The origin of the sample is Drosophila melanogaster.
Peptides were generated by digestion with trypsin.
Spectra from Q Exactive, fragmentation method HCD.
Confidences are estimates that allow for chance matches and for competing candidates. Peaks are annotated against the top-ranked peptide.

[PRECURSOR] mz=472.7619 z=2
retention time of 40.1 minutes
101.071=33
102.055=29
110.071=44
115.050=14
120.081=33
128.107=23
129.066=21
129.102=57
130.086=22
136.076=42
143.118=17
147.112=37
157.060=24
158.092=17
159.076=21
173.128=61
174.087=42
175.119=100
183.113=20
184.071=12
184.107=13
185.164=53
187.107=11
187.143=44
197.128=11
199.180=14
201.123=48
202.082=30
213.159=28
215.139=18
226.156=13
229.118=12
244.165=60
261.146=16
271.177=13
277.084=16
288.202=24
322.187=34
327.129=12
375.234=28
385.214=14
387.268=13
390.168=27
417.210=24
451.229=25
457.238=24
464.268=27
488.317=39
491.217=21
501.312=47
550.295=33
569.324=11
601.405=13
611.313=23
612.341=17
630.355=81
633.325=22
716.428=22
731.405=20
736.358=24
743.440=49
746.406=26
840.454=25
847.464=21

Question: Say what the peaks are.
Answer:
Imm-E 102.055
y1-NH3 158.092
a2 174.087
y1 175.119
b2-H2O 184.071
b2 202.082
y2-NH3 271.177
y2 288.202
y3 387.268
y4 501.312
y5-H2O 612.341
y5 630.355
y6 743.440

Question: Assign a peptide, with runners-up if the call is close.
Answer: NSLENVIR
Assignment confidence: 99%
Alternatives: none

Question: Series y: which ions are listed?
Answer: y1, y2, y3, y4, y5 and y6.

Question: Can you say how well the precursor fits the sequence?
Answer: A theoretical m/z of 472.7616 puts the error at +0.6 ppm.

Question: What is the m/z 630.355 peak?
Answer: The annotation at m/z 630.355 is y5, which stands for the last 5 residues (ENVIR), charge 1+.